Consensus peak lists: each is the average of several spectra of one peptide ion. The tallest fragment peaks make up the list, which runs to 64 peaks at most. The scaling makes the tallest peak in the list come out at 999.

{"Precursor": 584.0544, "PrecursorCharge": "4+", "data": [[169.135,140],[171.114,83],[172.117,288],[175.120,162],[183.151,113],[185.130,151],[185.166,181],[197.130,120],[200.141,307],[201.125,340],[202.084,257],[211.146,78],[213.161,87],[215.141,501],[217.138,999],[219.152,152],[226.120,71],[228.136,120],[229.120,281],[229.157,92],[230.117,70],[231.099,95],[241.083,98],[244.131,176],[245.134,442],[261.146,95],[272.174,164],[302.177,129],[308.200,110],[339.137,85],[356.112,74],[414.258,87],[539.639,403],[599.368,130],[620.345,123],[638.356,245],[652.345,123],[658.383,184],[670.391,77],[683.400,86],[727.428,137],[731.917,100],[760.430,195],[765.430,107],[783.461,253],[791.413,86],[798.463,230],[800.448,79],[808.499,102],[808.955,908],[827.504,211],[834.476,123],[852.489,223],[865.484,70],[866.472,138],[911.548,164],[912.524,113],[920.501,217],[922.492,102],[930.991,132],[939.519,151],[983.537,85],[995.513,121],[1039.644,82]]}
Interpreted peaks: y1 at 175.120 | y2 at 272.174 | y5 at 599.368 | y6 at 727.428 | y7 at 798.463 | y8 at 911.548 | y9 at 1039.644 | y11(2+) at 658.383 | y12(2+) at 731.917 | y13(2+) at 760.430 | y14(2+) at 808.955 | y14(3+) at 539.639 | y15(2+) at 866.472 | y16(2+) at 930.991 | y17(2+) at 995.513 | b2 at 245.134 | y14-17(2+) at 800.448 | a2 at 217.138 | internal-LA at 185.130 | internal-LV-28 at 185.166 | internal-VE-28 at 201.125 | internal-LV at 213.161 | internal-VE at 229.120
Candidates, best first: {"MLVEEDPGFFEKLAQAQKPR": "secure, 99%"}
Mods: none | Elemental formula: C105H165N27O31S | Theoretical neutral mass: 2332.1886 Da | Explained intensity: 50% | Protein: Carbonic anhydrase 2 (can, P61517) | Protein positions: 17-36 | Stretches of unproven order: M1-L2, F10-E11, A16-K18

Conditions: Species: Escherichia coli. Precursors were fragmented using HCD.